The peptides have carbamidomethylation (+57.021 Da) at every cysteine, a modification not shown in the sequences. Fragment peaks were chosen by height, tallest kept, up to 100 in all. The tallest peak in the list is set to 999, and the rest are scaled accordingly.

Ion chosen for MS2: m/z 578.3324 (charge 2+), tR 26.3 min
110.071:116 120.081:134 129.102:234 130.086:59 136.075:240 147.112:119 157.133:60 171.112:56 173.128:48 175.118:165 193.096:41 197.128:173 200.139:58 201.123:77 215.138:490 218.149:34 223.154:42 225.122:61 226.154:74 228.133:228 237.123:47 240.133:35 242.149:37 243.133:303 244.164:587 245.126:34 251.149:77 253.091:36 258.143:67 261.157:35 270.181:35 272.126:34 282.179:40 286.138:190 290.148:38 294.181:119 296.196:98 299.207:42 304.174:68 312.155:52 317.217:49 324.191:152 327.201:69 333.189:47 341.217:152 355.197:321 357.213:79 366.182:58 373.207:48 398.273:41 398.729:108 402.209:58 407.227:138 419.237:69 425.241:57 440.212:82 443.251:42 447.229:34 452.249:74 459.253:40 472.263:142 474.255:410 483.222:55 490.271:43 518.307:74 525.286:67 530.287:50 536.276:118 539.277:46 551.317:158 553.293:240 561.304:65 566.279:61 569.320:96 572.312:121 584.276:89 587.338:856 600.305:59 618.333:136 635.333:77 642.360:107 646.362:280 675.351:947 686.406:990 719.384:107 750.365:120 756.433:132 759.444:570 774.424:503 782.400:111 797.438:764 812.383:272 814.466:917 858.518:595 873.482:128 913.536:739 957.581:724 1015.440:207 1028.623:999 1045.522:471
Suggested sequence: ELVQVLTEPK
How sure: almost certain
Competing matches: -
Calculated monoisotopic mass: 1154.6547 Da
Explained intensity: 42%
Backbone bonds with an ion: 8 of 9
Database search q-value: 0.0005
Matched peaks:
y1-H2O	129.102
y1-NH3	130.086
y1	147.112
a2	215.138
b2-H2O	225.122
y2-H2O	226.154
b2	243.133
y2	244.164
b3-H2O	324.191
internal VQV	327.201
internal LVQ	341.217
y3-H2O	355.197
y3	373.207
y7-H2O²⁺	398.729
internal VLTE	443.251
b4-H2O	452.249
y4	474.255
b5-H2O	551.317
b5	569.320
y5	587.338
y6	686.406
y7-NH3	797.438
y7	814.466
y8	913.536
Probable second peptide in the scan: KAVVIQVPFR/2 at m/z 578.86, with y1 175.118, b2 200.139, b3 299.207, b4 398.273, y3 419.237, y4 518.307, y5 646.362, y6 759.444, y7 858.518, y8 957.581, y9 1028.623

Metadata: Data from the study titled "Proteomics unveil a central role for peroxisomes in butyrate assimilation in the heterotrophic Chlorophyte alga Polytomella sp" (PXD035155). This sample is of Polytomella sp. SAG 198.80 origin. Conditions of this sample: strain: SAG 198.80; material: cells; medium: HBP medium with butyrate (1 gC/L); time: exponential growth phase. For digestion, trypsin was used. The mass spectrometer was Q Exactive HF.